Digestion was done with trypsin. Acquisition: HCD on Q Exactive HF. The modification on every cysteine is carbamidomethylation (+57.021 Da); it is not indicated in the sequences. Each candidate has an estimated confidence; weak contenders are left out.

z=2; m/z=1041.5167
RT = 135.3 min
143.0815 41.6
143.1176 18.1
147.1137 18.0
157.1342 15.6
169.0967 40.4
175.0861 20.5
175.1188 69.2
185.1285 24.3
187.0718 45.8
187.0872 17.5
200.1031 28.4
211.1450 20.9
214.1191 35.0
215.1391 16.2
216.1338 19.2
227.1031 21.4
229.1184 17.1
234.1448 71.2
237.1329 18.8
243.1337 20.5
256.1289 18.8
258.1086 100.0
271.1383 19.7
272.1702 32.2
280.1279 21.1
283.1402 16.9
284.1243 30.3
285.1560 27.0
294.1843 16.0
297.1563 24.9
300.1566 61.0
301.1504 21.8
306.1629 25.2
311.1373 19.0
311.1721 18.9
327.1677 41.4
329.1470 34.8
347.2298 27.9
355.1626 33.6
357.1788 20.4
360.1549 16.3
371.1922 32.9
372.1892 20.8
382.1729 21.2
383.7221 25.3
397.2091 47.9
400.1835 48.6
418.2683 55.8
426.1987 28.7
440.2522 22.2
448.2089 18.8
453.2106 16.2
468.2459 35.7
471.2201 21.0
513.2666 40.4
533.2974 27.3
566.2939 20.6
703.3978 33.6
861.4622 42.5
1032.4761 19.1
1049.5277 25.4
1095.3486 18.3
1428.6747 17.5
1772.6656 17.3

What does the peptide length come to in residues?
Number of residues: 23.

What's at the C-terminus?
K = lysine.

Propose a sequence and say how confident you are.
AAAGELAASGSFGMGTGLDALSK
Probability: 0.99

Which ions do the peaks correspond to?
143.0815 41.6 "b2"
143.1176 18.1 "?"
147.1137 18.0 "y1"
157.1342 15.6 "?"
169.0967 40.4 "?"
175.0861 20.5 "?"
175.1188 69.2 "?"
185.1285 24.3 "?"
187.0718 45.8 "?"
187.0872 17.5 "?"
200.1031 28.4 "internal-AAG"
211.1450 20.9 "?"
214.1191 35.0 "b3"
215.1391 16.2 "?"
216.1338 19.2 "y2-H2O"
227.1031 21.4 "?"
229.1184 17.1 "?"
234.1448 71.2 "y2"
237.1329 18.8 "?"
243.1337 20.5 "?"
256.1289 18.8 "?"
258.1086 100.0 "internal-AGE"
271.1383 19.7 "b4"
272.1702 32.2 "?"
280.1279 21.1 "?"
283.1402 16.9 "?"
284.1243 30.3 "?"
285.1560 27.0 "?"
294.1843 16.0 "?"
297.1563 24.9 "?"
300.1566 61.0 "internal-GEL"
301.1504 21.8 "?"
306.1629 25.2 "?"
311.1373 19.0 "?"
311.1721 18.9 "?"
327.1677 41.4 "?"
329.1470 34.8 "internal-AAGE"
347.2298 27.9 "y3"
355.1626 33.6 "?"
357.1788 20.4 "internal-GLDA"
360.1549 16.3 "?"
371.1922 32.9 "internal-AGEL"
372.1892 20.8 "a5"
382.1729 21.2 "b5-H2O"
383.7221 25.3 "?"
397.2091 47.9 "?"
400.1835 48.6 "b5"
418.2683 55.8 "y4"
426.1987 28.7 "?"
440.2522 22.2 "?"
448.2089 18.8 "?"
453.2106 16.2 "?"
468.2459 35.7 "?"
471.2201 21.0 "?"
513.2666 40.4 "b6"
533.2974 27.3 "y5"
566.2939 20.6 "b7-H2O"
703.3978 33.6 "y7"
861.4622 42.5 "y9"
1032.4761 19.1 "?"
1049.5277 25.4 "y11"
1095.3486 18.3 "?"
1428.6747 17.5 "?"
1772.6656 17.3 "?"

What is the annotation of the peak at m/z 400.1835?
The annotation at m/z 400.1835 is b5, which stands for the first 5 residues (AAAGE), charge 1+.

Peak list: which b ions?
b2, b3, b4, b5 and b6.

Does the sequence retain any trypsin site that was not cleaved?
Zero.

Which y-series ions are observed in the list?
y1, y2, y3, y4, y5, y7, y9 and y11.